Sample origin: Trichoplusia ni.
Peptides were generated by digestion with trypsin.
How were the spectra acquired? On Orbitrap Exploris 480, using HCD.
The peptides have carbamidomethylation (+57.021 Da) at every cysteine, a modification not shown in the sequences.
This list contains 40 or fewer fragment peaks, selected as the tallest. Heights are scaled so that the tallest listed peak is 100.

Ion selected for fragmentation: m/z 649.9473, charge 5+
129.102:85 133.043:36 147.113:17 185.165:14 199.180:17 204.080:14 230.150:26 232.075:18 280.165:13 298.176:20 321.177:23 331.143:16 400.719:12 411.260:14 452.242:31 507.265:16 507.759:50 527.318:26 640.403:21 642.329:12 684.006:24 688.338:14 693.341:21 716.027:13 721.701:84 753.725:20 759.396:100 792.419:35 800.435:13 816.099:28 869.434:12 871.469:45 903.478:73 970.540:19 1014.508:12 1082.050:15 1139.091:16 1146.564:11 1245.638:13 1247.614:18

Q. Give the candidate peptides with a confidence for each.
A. TKPSLICAVIITRTNTTQTDQPIKEDSSK (0.99)

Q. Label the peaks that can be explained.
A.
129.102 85 y1-H2O+
133.043 36 C(cam) immonium
147.113 17 y1+
185.165 14 ?
199.180 17 ?
204.080 14 internal CA-CO
230.150 26 b2+
232.075 18 internal CA
280.165 13 internal PSL-H2O
298.176 20 internal PSL
321.177 23 y3+
331.143 16 internal CAV
400.719 12 b7++
411.260 14 internal PSLI
452.242 31 y8++
507.265 16 y9-H2O++
507.759 50 y9-NH3++
527.318 26 b5+
640.403 21 b6+
642.329 12 internal PSLICA
684.006 24 y18+++
688.338 14 y12++
693.341 21 y6+
716.027 13 ?
721.701 84 y19+++
753.725 20 ?
759.396 100 y20+++
792.419 35 y21+++
800.435 13 b7+
816.099 28 y22+++
869.434 12 y23+++
871.469 45 b8+
903.478 73 y8+
970.540 19 b9+
1014.508 12 y9-NH3+
1082.050 15 y19++
1139.091 16 ?
1146.564 11 y10+
1245.638 13 ?
1247.614 18 y11+

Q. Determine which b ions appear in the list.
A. b2, b5, b6, b7, b8 and b9.